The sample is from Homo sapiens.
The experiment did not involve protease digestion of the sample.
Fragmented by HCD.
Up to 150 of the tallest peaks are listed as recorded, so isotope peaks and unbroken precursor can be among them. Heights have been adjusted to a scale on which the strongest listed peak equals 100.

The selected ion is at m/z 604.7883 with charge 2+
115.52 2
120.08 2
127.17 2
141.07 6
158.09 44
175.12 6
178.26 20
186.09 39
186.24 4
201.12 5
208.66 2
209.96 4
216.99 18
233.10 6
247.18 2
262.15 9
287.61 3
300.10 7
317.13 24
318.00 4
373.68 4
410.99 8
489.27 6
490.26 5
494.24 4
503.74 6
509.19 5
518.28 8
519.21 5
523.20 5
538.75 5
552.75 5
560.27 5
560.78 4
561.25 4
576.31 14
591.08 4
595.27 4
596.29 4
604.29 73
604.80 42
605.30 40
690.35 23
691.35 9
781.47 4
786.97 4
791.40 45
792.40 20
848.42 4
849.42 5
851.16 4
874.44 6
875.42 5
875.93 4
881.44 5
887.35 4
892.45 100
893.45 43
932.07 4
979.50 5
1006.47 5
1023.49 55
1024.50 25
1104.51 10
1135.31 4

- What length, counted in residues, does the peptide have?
  Length: 11 residues.

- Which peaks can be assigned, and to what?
  158.09 a2
175.12 y1
186.09 b2
201.12 IS internal
233.10 MT internal
262.15 y2
300.10 b3-NH3
317.13 b3
489.27 y4
503.74 y9-NH3++
576.31 y5
690.35 y6
791.40 y7
792.40 y7 isotope
874.44 y8-H2O
875.42 y8-NH3
892.45 y8
893.45 y8 isotope
1006.47 y9-NH3
1023.49 y9
1024.50 y9 isotope

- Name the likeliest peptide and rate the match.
  - NAMTTNSNISR (confidence 99%)